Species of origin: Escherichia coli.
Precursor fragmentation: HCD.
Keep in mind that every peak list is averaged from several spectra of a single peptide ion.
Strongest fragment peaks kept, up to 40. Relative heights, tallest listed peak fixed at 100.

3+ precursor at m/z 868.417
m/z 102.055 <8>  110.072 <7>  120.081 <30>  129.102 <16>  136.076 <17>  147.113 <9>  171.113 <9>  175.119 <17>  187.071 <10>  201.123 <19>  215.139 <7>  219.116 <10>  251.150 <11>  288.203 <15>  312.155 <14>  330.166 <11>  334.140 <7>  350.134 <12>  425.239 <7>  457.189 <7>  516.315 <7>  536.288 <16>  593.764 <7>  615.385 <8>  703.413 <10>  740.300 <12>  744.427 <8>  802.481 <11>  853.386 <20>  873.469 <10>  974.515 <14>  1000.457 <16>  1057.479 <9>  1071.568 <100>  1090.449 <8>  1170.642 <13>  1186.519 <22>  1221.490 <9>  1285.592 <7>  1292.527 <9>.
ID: LHN(deam)MEDLFGEVM(ox)VPTEEVVEIR
Reliability: tentative
Competing matches: LHN(deam)M(ox)EDLFGEVMVPTEEVVEIR (doubtful)
The fragments leave the site open.
Marked peaks, taking the likeliest candidate:
m/z 175.119: y1+
m/z 288.203: y2+
m/z 516.315: y4+
m/z 615.385: y5+
m/z 744.427: y6+
m/z 873.469: y7+
m/z 974.515: y8+
m/z 1071.568: y9+
m/z 536.288: y9++
m/z 1170.642: y10+
m/z 251.150: b2+
m/z 187.071: int(GE)
m/z 334.140: int(FGE)
m/z 457.189: int(PTEE)
m/z 102.055: immonium E
m/z 110.072: immonium H
m/z 120.081: immonium F